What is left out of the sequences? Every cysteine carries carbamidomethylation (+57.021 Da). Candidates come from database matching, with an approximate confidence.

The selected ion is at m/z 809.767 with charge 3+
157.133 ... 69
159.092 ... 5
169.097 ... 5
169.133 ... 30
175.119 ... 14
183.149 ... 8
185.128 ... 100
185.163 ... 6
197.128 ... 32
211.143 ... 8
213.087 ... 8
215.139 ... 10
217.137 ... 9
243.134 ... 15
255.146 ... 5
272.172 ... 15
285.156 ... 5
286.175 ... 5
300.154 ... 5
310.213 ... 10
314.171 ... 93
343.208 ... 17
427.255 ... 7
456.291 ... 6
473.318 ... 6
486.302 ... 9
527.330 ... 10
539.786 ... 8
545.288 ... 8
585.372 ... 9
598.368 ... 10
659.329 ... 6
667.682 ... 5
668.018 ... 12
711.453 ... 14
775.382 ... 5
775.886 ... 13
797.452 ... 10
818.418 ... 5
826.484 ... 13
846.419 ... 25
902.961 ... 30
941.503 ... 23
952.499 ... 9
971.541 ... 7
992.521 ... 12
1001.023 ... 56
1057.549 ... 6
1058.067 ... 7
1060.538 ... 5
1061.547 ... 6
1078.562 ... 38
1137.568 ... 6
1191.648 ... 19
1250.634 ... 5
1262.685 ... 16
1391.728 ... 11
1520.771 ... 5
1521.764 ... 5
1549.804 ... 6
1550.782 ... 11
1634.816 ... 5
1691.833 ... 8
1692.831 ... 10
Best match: ALELPVLGNEEALHDDLAALAPR, probability 0.99
Modified residues: none; Chemical formula: C107H175N29O35; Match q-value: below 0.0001; From protein: MOFRL family protein (SPO2993, Q5LP57); Organism: Ruegeria pomeroyi; Neutral mass: 2426.279 Da; Residues the ladder does not order: A1-L2
Fragment matches: [(175.119, "y1"), (272.172, "y2"), (343.208, "y3"), (456.291, "y4"), (527.330, "y5"), (598.368, "y6"), (711.453, "y7"), (826.484, "y8"), (941.503, "y9"), (1078.562, "y10"), (539.786, "y10++"), (1191.648, "y11"), (1262.685, "y12"), (1391.728, "y13"), (1520.771, "y14"), (1634.816, "y15"), (1691.833, "y16"), (846.419, "y16++"), (902.961, "y17++"), (952.499, "y18++"), (1001.023, "y19++"), (185.128, "b2"), (314.171, "b3"), (427.255, "b4"), (255.146, "y2-NH3"), (157.133, "a2"), (286.175, "a3"), (169.097, "internal-AP"), (169.133, "internal-PV-CO"), (183.149, "internal-LP-CO"), (197.128, "internal-PV"), (211.143, "internal-LP"), (215.139, "internal-LE-CO"), (243.134, "internal-LE"), (285.156, "internal-LGN"), (300.154, "internal-DLA"), (310.213, "internal-LPV"), (1521.764, "y14 iso1"), (1692.831, "y16 iso1")]

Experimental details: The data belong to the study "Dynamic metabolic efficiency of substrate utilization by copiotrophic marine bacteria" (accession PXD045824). Organisms in this study: Alteromonas macleodii and Ruegeria pomeroyi DSS-3. Sample conditions: strain: DSS-3; material: cells; medium: glucose + acetate. For digestion, trypsin was used. Instrument | Orbitrap Fusion.